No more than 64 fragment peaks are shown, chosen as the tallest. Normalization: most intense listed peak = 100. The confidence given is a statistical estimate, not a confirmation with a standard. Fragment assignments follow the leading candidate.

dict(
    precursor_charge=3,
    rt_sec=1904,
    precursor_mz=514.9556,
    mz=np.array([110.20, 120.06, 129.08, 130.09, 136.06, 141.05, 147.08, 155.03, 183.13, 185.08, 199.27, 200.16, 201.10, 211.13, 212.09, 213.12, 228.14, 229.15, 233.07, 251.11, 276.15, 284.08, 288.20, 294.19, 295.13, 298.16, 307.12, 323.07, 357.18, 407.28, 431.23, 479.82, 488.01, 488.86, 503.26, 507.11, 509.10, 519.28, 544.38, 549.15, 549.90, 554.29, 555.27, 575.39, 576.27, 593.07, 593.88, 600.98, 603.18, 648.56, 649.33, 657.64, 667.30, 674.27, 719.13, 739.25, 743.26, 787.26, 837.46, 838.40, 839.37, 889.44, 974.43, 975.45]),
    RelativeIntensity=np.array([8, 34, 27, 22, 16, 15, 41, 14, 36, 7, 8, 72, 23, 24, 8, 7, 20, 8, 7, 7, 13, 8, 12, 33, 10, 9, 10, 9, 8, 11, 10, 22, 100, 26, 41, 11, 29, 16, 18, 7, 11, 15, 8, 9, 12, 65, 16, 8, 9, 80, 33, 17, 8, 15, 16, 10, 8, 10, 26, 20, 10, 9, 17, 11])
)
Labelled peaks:
y(1) +K	147.08
y(2) +E	276.15
y(4) +LV	488.01
y(5) +D	603.18
y(6) +A	674.27
y(7) +L	787.26
y(9) 2+ +HY	544.38
y(10) 2+ +L	600.98
y(11) 2+ +L	657.64
b(5)	593.07
b(9)-H2O 2+	519.28
precursor-H2O 3+	509.10
Imm-Y	136.06
y(4) isotope	488.86
b(5) isotope	593.88
Shortlist:
  QTLLHYLADLVEK | firm
PTMs: none; Formula: C71H115N17O21; Calculated monoisotopic mass: 1541.8453 Da; Error: -0.2 ppm; Explained intensity: 32%; Cleavages seen: 10 of 12; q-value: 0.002

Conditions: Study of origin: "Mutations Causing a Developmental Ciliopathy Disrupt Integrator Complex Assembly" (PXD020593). Species listed for the study: Drosophila melanogaster and Homo sapiens. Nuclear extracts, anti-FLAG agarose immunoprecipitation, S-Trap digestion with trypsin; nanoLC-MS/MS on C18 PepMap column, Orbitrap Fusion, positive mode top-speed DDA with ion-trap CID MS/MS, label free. Conditions of this sample: strain: S2. The protease here was trypsin. Instrument | Orbitrap Fusion. Fragment masses are of low resolution, good to about 0.5 m/z.